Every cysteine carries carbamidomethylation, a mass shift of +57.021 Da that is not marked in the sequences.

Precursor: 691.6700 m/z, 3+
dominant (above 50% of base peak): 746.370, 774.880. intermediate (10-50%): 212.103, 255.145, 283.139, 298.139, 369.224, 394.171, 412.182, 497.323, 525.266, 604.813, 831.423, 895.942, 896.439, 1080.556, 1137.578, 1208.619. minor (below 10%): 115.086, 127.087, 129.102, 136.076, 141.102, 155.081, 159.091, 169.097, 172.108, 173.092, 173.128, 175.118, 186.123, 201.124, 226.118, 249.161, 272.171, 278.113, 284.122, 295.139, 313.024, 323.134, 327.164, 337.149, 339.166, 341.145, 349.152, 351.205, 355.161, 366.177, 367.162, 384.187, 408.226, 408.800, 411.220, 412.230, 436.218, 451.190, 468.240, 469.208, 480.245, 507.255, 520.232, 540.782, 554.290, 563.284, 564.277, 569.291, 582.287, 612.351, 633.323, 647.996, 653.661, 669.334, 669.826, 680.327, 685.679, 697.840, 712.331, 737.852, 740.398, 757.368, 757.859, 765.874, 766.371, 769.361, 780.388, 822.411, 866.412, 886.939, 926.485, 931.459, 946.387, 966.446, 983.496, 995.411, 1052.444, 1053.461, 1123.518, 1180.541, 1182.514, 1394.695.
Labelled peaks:
| m/z | ion |
|---|---|
| 175.118 | y1 +R |
| 272.171 | y2 +P |
| 369.224 | y3 +P |
| 497.323 | y4 +K |
| 249.161 | y4 2+ |
| 612.351 | y5 +D |
| 740.398 | y6 +Q |
| 926.485 | y7 +W |
| 983.496 | y8 +G |
| 1080.556 | y9 +P |
| 540.782 | y9 2+ |
| 1137.578 | y10 +G |
| 569.291 | y10 2+ |
| 1208.619 | y11 +A |
| 604.813 | y11 2+ |
| 669.334 | y12 2+ +E |
| 1394.695 | y13 +G |
| 697.840 | y13 2+ |
| 746.370 | y14 2+ +P |
| 774.880 | y15 2+ +G |
| 831.423 | y16 2+ +L |
| 895.942 | y17 2+ +E |
| 931.459 | y18 2+ +A |
| 653.661 | y19 3+ +P |
| 212.103 | b3 +GGP |
| 283.139 | b4 +A |
| 412.182 | b5 +E |
| 525.266 | b6 +L |
| 582.287 | b7 +G |
| 255.145 | y2-NH3 |
| 737.852 | y14-NH3 2+ |
| 765.874 | y15-H2O 2+ |
| 766.371 | y15-NH3 2+ |
| 822.411 | y16-H2O 2+ |
| 886.939 | y17-H2O 2+ |
| 394.171 | b5-H2O |
| 507.255 | b6-H2O |
| 564.277 | b7-H2O |
| 384.187 | a5 |
| 554.290 | a7 |
| 685.679 | parent-H2O 3+ |
| 127.087 | int GP-CO |
| 141.102 | int PA-CO |
| 155.081 | int GP |
| 169.097 | int PA |
| 226.118 | int GPA |
| 284.122 | int PGE |
| 298.139 | int PAE |
| 341.145 | int GPGE |
| 355.161 | int GPAE |
| 411.220 | int PAEL |
| 159.091 | imm(W) |
| 896.439 | y17 2+ 13C |
Leading candidate: GGPAELGPGEAGPGWQDKPPR
Estimated confidence: probable
Elemental formula: C91H137N27O29
Calculated mass: 2072.0076 Da
Error: -9.3 ppm
Bonds covered: 19 of 20
Protein: Protein Smaug homolog 2 (SAMD4B, Q5PRF9)

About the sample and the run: Species sampled: Homo sapiens. Which fragmentation method? HCD.